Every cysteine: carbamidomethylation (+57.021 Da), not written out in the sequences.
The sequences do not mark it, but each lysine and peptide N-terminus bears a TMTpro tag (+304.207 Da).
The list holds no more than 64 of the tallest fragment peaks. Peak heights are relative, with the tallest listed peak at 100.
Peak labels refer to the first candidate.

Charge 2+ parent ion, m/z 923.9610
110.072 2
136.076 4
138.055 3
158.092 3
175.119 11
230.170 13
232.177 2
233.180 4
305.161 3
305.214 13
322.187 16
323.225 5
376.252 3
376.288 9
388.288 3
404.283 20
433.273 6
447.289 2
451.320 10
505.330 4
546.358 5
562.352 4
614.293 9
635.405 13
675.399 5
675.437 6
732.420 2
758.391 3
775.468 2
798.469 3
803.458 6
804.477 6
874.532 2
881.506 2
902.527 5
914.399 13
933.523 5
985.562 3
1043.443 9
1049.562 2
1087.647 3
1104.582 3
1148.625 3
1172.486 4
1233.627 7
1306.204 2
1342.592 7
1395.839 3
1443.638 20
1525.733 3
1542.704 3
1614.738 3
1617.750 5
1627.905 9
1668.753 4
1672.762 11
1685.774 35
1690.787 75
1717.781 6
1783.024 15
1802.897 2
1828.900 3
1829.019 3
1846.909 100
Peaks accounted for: 1846.909 parent; 404.283 b1; 1443.638 y12; 322.187 y2; 914.399 y7; 305.214 cleaved tag; 175.119 y1; 376.288 a1; 614.293 y4; 1043.443 y8; 1342.592 y11; 1233.627 b9; 804.477 b5; 675.437 b4; 933.523 b6; 1172.486 y9; 505.330 b2; 136.076 Imm-Y; 562.352 b3; 305.161 y2-17; 1525.733 b11; 158.092 y1-17; 1104.582 b8
Matches:
  VTGLQ[+0.9840]EGNEYEFR	99%
PTMs: deamidation on Q5
Molecular formula: C75[13C]7H124N18[15N]2O28
Calculated monoisotopic mass: 1845.9069 Da
Precursor error: +0.3 ppm
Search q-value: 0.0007
Species: Python bivittatus
Measured neutral mass: 1845.907 Da

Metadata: The biological source of the sample is Python bivittatus. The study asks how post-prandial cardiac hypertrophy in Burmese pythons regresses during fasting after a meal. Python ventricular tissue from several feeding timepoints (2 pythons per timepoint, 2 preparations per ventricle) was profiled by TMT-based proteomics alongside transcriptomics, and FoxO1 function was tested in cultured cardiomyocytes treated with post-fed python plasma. The sample: material: heart ventricle tissue; mixed: pooled feeding timepoints (TMT multiplex). Peptides were generated by digestion with trypsin. MS instrument: Q Exactive HF-X. Note that fragments of known charge are reported as if singly charged.